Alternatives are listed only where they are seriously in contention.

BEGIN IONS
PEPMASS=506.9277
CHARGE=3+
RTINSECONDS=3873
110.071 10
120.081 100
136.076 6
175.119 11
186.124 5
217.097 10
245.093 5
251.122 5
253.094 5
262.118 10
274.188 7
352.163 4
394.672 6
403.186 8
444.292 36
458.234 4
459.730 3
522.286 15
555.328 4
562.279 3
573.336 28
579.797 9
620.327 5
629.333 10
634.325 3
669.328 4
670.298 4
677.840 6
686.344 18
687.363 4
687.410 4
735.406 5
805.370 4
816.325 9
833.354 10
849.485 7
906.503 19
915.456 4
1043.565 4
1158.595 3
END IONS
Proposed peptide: FNVDHGYLEGLVR, firm
PTMs: none
Molecular formula: C69H103N19O20
Precursor mass error: -0.9 ppm
Explained intensity: 79%
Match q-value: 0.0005
Source protein: V-type proton ATPase subunit d 2 (Atp6v0d2, Q5FVL0)
Taxon: Rattus norvegicus
Measured neutral mass: 1517.761 Da
Specificity: one end was not made by the enzyme
Order not fixed by the main ion series: F1-N2, G10-L11
Explained peaks: 110.071: H immonium | 120.081: F immonium | 136.076: Y immonium | 175.119: y1 | 245.093: b2-NH3 | 253.094: internal DH | 262.118: b2 | 274.188: y2 | 352.163: internal VDH | 444.292: y4 | 522.286: y9++ | 555.328: y5-H2O | 573.336: y5 | 579.797: y10++ | 620.327: y11-H2O++ | 629.333: y11++ | 670.298: b6 | 677.840: y12-NH3++ | 816.325: b7-NH3 | 833.354: b7 | 849.485: y7 | 906.503: y8 | 1043.565: y9 | 1158.595: y10

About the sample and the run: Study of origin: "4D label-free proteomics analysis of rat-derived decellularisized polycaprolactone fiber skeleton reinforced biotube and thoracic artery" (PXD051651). Source organism: Rattus norvegicus. Sample details: material: decellularized polycaprolactone fiber reinforced biotube. Peptides were generated by digestion with trypsin. Acquired on Orbitrap Fusion with HCD.